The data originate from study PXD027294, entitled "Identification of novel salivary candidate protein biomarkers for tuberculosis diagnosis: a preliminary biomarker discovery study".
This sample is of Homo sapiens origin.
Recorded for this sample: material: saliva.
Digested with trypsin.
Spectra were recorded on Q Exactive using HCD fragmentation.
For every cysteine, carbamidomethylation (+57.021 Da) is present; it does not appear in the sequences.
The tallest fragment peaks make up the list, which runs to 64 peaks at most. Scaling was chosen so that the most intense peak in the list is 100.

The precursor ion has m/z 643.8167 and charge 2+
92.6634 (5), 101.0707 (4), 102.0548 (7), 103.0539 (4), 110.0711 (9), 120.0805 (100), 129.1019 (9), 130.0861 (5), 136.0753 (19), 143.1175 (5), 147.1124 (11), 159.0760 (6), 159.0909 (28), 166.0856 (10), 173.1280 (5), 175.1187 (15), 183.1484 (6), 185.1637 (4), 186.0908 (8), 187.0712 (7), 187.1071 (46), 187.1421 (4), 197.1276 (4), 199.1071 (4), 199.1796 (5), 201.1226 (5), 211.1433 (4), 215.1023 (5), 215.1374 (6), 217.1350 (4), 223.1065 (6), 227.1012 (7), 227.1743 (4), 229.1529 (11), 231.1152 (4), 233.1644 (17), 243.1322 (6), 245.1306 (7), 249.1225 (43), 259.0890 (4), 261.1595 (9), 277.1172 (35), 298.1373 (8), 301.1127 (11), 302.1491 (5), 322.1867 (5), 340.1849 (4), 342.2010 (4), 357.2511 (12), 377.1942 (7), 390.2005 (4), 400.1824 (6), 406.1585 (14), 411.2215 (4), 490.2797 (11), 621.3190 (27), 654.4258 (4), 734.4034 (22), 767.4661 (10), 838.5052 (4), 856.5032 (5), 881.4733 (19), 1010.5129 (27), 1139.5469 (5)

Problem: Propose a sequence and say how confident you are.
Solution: FEEFIMLMAR (confidence 99%)

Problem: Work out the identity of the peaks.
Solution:
120.0805: immonium F
249.1225: a2
277.1172: b2
621.3190: y5
1010.5129: y8
734.4034: y6
881.4733: y7
233.1644: int FI-CO
175.1187: y1
406.1585: b3
490.2797: y4
261.1595: int FI
245.1306: int IM
102.0548: immonium E
377.1942: y3
1139.5469: y9
217.1350: int IM-CO
390.2005: int EFI